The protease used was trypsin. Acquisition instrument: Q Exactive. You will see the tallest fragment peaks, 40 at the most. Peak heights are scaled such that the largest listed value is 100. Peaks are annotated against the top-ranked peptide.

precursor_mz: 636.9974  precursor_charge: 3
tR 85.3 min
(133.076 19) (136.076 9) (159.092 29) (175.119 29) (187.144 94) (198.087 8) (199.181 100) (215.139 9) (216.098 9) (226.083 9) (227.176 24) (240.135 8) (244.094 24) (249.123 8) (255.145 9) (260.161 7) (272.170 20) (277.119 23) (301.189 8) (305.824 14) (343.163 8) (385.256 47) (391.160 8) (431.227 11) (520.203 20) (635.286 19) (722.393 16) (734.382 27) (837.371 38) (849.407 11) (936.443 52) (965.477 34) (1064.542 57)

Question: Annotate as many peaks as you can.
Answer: y1 +R (175.119), y2 +P (272.170), y3 +L (385.256), y6 +FSD (734.382), y7 +D (849.407), y8 +S (936.443), y9 +K (1064.542), b2 +LI (227.176), y2-NH3 (255.145), a2 (199.181), internal EN-CO (216.098), internal EN-H2O (226.083), internal EN (244.094), internal FE-CO (249.123), internal FE (277.119), internal NEV (343.163), internal FEN (391.160), internal FENE (520.203)

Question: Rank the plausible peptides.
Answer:
1. LIFENEVKSDFSDLPR (0.99)

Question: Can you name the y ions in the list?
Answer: y1, y2, y3, y6, y7, y8 and y9.

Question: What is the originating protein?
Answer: Acetyl-CoA carboxylase ACC1 (TGVEG_221320, B9QH60), residues 1574 to 1589; the same sequence is also encoded elsewhere (other genes: 1).